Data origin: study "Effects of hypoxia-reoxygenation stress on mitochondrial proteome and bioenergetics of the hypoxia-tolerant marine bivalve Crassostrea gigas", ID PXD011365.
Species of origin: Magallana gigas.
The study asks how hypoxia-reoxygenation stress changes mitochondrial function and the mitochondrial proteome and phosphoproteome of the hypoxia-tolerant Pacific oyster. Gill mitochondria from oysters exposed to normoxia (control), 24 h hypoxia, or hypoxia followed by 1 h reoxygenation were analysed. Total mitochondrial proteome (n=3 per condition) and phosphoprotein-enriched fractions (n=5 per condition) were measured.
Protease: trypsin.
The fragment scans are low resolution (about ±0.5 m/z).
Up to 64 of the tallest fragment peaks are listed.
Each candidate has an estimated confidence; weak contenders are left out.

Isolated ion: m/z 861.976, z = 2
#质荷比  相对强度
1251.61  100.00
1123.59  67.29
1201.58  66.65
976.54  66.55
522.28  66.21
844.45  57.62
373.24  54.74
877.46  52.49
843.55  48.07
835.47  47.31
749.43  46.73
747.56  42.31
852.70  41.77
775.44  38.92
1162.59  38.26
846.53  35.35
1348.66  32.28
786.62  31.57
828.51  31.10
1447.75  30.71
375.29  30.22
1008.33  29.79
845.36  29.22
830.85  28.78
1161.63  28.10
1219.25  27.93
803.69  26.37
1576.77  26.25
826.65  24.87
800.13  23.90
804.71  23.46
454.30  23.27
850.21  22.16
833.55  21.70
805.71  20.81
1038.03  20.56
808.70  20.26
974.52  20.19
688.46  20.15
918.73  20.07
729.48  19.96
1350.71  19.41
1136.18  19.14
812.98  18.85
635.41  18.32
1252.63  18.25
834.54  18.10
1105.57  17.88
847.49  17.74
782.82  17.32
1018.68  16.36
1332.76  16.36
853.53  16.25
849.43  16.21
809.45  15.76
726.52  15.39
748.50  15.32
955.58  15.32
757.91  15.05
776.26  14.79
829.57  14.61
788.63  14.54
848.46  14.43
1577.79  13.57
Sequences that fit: {"SALTVQFVQNIFVEK": "very strong"}
Molecular formula: C80H127N19O23 | Monoisotopic mass: 1721.9352 Da | Share of listed intensity explained: 48% | Cleavages seen: 12 of 14 | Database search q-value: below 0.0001 | Observed mass: 1721.937 Da
Peak identities: 373.24 = b4; 375.29 = y3; 454.30 = b5-H2O; 522.28 = y4; 635.41 = y5; 726.52 = y12 2+; 749.43 = y6; 846.53 = b8; 847.49 = b8 iso1; 852.70 = precursor-H2O 2+; 877.46 = y7; 974.52 = b9; 976.54 = y8; 1105.57 = y9-H2O; 1123.59 = y9; 1201.58 = b11; 1251.61 = y10; 1252.63 = y10 iso1; 1332.76 = y11-H2O; 1348.66 = b12; 1350.71 = y11; 1447.75 = b13; 1576.77 = b14; 1577.79 = b14 iso1